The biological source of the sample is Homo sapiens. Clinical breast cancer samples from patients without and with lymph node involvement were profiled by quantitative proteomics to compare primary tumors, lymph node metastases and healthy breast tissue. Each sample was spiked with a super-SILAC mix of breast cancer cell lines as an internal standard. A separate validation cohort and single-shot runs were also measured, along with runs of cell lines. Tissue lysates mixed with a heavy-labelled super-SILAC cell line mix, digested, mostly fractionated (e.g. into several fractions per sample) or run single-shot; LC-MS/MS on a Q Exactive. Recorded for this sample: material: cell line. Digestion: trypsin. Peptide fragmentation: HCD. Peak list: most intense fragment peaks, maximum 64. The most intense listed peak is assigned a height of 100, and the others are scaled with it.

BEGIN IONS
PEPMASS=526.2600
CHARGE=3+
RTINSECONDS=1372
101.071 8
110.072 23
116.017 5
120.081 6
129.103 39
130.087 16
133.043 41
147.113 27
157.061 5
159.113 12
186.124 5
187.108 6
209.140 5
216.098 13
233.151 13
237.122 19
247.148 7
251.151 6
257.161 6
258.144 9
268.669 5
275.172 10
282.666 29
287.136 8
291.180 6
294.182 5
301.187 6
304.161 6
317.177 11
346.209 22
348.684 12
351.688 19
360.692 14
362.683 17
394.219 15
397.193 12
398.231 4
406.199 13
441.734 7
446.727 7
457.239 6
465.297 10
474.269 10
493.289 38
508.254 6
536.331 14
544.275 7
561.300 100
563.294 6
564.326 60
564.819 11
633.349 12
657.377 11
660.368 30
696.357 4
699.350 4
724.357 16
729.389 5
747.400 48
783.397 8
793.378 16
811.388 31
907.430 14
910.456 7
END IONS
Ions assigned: imm(Q) 101.07, y1-H2O 129.10, y1-NH3 130.09, imm(C(cam)) 133.04, y1 147.11, y2-H2O 257.16, y2-NH3 258.14, y2 275.17, internal SQA 287.14, y3 346.21, y4-NH3 457.24, y4 474.27, y5-NH3 544.28, y5 561.30, y6 660.37, y7-H2O 729.39, y7 747.40, y8 907.43
Suggested sequence: (+42.01)-M(+15.99)RPGVAC(+57.02)SVSQAQK (99%)
Chemical formula: C63H109N21O22S2; Calculated monoisotopic mass: 1575.7497 Da; Error: +5.3 ppm; Backbone bonds with an ion: 8 of 13; Protein: Large ribosomal subunit protein uL6 (RPL9, P32969); Residues: 128-141; Organism: Homo sapiens; Precursor neutral mass: 1575.758 Da